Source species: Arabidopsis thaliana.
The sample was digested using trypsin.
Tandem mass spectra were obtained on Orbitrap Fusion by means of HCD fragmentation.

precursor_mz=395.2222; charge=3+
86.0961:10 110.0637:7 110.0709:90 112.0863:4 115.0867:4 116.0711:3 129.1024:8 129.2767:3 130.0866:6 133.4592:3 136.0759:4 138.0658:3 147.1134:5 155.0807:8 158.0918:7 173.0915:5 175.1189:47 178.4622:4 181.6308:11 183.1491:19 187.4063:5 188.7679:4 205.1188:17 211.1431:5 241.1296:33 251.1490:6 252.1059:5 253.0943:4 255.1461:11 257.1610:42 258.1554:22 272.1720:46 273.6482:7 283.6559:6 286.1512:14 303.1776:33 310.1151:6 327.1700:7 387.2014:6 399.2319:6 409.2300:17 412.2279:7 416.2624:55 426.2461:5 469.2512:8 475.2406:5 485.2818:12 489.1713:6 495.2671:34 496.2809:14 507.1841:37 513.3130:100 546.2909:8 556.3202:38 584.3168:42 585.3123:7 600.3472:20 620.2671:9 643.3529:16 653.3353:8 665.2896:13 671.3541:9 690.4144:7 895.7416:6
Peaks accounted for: [(86.10, "imm. L/I"), (112.09, "imm. R-NH3"), (155.08, "int. PG"), (158.09, "y1-NH3"), (173.09, "int. TA"), (175.12, "y1"), (183.15, "int. PI-CO"), (211.14, "int. PI"), (241.13, "b2-NH3"), (257.16, "y4²⁺"), (258.16, "b2"), (283.66, "b6-H2O²⁺"), (286.15, "y2-NH3"), (303.18, "y2"), (327.17, "b7-H2O²⁺"), (399.23, "y3-NH3"), (412.23, "b4"), (416.26, "y3"), (495.27, "b5-H2O"), (496.28, "y4-NH3"), (513.31, "y4"), (556.32, "a6"), (584.32, "b6"), (600.35, "y5"), (643.35, "a7"), (653.34, "b7-H2O"), (671.35, "b7")]
Proposed peptide: TRPGTASPIQR (prob. 99%)
Modified residues: none | Precursor error: -1.8 ppm | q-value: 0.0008 | Precursor neutral mass: 1182.645 Da | Cleavage: one end was not made by the enzyme | Residues whose order the peaks leave open: T1-R2, P3-G4, T5-A6